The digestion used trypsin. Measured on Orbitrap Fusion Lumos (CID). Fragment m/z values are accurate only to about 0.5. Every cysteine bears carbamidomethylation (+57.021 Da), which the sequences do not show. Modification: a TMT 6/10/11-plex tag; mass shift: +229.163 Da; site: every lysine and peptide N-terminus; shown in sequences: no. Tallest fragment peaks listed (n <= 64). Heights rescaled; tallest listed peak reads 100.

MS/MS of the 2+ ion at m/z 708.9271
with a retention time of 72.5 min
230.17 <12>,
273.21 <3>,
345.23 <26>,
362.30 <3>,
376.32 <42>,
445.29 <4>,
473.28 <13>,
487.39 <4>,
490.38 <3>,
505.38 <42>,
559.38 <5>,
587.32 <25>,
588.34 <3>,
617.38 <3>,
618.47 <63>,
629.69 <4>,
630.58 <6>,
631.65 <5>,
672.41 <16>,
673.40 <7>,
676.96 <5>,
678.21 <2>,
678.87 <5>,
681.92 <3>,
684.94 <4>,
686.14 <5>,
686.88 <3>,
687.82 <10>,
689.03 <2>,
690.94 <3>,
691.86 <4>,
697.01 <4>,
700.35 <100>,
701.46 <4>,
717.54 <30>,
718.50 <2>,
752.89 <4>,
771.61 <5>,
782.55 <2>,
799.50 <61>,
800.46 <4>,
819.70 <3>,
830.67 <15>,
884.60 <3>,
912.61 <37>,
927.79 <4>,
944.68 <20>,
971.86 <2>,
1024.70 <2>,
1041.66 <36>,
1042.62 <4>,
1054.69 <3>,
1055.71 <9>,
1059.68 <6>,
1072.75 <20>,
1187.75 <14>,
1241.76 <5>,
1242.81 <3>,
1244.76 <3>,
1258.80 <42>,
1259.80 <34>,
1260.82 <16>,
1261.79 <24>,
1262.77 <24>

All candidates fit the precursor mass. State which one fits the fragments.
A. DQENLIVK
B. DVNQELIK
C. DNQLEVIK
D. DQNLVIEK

Final answer: D, DQNLVIEK. b and y ions matched to peaks: 8 for A, 6 for B, 9 for C and 14 for D.

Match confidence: confident, 99%
Peak assignments: {"376.32": "y1", "505.38": "y2", "618.47": "y3", "717.54": "y4", "830.67": "y5", "944.68": "y6", "1072.75": "y7", "345.23": "b1", "473.28": "b2", "587.32": "b3", "799.50": "b5", "912.61": "b6", "1041.66": "b7", "487.39": "y2-H2O", "1054.69": "y7-H2O", "1055.71": "y7-NH3", "782.55": "b5-NH3", "1024.70": "b7-NH3", "445.29": "a2", "559.38": "a3", "672.41": "a4", "771.61": "a5", "884.60": "a6", "588.34": "b3 isotope", "718.50": "y4 isotope", "800.46": "b5 isotope", "1042.62": "b7 isotope"}